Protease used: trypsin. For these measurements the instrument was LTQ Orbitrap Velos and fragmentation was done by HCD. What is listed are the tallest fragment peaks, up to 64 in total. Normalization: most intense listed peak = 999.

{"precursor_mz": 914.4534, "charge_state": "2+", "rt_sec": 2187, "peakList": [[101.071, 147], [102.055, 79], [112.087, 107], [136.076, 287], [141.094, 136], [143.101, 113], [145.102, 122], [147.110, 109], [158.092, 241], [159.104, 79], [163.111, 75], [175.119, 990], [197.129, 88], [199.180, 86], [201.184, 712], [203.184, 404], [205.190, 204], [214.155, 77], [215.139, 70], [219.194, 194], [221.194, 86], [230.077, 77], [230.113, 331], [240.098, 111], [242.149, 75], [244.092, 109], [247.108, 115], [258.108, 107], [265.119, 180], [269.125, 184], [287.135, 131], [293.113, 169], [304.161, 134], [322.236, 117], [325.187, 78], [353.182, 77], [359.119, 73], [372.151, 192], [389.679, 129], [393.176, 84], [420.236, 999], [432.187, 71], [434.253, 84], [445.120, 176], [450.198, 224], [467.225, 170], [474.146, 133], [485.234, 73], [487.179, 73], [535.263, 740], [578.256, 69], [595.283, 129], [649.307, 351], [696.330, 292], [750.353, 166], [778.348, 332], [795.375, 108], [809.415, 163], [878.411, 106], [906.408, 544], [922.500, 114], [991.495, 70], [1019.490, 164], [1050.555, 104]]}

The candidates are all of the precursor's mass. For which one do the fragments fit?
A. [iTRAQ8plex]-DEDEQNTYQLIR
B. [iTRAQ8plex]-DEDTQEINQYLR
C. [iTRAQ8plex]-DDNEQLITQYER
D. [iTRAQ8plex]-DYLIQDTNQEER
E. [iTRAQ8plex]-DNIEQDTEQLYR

The answer is [iTRAQ8plex]-DDNEQLITQYER, option C. Compare the matched b and y ions: 2 for A, 2 for B, 14 for C, 3 for D and 4 for E.

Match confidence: 99%
Fragment assignments: 101.071 (Q immonium), 102.055 (E immonium), 112.087 (R-NH3 immonium), 136.076 (Y immonium), 158.092 (y1-NH3), 175.119 (y1), 197.129 (internal-IT-H2O), 214.155 (internal-QL-CO), 215.139 (internal-IT), 230.077 (internal-DN), 230.113 (internal-TQ), 240.098 (internal-EQ-H2O), 242.149 (internal-QL), 244.092 (internal-NE), 258.108 (internal-EQ), 265.119 (internal-YE-CO), 287.135 (y2-NH3), 293.113 (internal-YE), 304.161 (y2), 359.119 (internal-DNE), 372.151 (internal-NEQ), 393.176 (internal-TQY), 420.236 (b1), 450.198 (y3-NH3), 467.225 (y3), 485.234 (internal-NEQL), 487.179 (internal-DNEQ), 535.263 (b2), 578.256 (y4-NH3), 595.283 (y4), 649.307 (b3), 696.330 (y5), 750.353 (a4), 778.348 (b4), 809.415 (y6), 878.411 (a5), 906.408 (b5), 922.500 (y7), 991.495 (a6), 1019.490 (b6), 1050.555 (y8)